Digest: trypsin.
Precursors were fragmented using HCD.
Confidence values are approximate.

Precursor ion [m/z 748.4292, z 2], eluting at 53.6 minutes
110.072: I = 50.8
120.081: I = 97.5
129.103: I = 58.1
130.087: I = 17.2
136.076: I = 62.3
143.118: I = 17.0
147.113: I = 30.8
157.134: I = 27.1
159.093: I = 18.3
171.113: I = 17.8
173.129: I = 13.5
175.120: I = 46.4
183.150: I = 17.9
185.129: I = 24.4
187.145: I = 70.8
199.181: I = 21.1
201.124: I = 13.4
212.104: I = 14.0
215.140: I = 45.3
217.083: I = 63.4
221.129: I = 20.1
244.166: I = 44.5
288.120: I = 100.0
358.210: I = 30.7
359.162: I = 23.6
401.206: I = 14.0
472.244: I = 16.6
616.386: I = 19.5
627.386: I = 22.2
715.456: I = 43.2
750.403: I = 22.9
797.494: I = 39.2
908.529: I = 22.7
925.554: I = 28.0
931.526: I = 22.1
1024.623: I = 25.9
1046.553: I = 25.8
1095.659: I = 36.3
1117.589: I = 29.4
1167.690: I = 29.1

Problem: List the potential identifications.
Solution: TDAIAVQGLGLVNPK [0.99]

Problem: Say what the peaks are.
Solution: y1-18 = 129.103, y1-17 = 130.087, y1 = 147.113, b2 = 217.083, y2 = 244.166, b3 = 288.120, y3 = 358.210, b4 = 401.206, b5 = 472.244, y6 = 627.386, y8 = 797.494, y9-17 = 908.529, y9 = 925.554, y10 = 1024.623, y11 = 1095.659